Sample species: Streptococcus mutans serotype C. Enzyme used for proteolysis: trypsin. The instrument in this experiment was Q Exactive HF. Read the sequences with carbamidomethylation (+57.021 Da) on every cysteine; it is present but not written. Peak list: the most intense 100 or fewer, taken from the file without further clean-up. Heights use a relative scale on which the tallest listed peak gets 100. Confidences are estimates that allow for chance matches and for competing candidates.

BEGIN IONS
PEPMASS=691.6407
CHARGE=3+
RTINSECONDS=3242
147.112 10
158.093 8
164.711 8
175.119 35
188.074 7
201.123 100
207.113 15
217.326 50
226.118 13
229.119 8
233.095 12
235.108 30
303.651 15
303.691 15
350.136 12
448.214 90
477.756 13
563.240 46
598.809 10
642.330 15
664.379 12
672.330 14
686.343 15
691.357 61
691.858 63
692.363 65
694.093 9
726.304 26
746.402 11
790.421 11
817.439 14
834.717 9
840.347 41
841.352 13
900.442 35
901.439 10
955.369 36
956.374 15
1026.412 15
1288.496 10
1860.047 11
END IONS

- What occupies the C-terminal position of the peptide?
  That is arginine (R).

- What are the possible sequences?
  DINKNTVDFADNYDGSER
Match probability: 0.99
Alternative assignments: none

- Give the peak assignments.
  y1-NH3 = 158.093; y1 = 175.119; a2 = 201.123; b2 = 229.119; y4 = 448.214; y5 = 563.240; b6 = 686.343; y6 = 726.304; y7 = 840.347; y7 isotope = 841.352; b8 = 900.442; b8 isotope = 901.439; y8 = 955.369; y8 isotope = 956.374; y9 = 1026.412; y11 = 1288.496